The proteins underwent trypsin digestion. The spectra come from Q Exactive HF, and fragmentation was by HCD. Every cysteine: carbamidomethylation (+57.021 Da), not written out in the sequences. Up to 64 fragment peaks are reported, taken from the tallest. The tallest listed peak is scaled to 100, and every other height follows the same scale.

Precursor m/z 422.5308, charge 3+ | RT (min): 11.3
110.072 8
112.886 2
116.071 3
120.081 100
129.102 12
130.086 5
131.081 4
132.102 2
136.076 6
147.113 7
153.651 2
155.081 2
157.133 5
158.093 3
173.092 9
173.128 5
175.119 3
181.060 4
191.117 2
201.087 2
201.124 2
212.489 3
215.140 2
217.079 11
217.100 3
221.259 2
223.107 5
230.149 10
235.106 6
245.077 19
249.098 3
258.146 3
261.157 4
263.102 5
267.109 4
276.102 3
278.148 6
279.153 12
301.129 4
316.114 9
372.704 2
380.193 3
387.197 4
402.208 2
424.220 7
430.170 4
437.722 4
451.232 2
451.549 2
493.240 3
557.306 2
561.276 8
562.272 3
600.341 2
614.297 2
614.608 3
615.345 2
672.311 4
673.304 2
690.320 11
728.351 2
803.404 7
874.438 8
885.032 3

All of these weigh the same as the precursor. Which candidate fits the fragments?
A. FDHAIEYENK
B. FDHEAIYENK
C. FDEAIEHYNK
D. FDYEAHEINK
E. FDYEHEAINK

Chosen: C (FDEAIEHYNK). b and y ions matched: 4 for A, 4 for B, 11 for C, 4 for D and 4 for E.

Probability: 0.99
Identified fragments: imm H (110.072) | imm F (120.081) | y1-H2O (129.102) | y1-NH3 (130.086) | y2²⁺ (131.081) | imm Y (136.076) | y1 (147.113) | internal EA-CO (173.092) | internal EA (201.087) | a2 (235.106) | internal DE (245.077) | internal EH-H2O (249.098) | y2 (261.157) | b2 (263.102) | internal EH (267.109) | internal HY (301.129) | internal DEA (316.114) | internal IEH (380.193) | y6²⁺ (402.208) | y3 (424.220) | internal EHY (430.170) | y7²⁺ (437.722) | internal AIEH (451.232) | y8-H2O²⁺ (493.240) | y4 (561.276) | y5-H2O (672.311) | y5-NH3 (673.304) | y5 (690.320) | y6 (803.404) | y7 (874.438)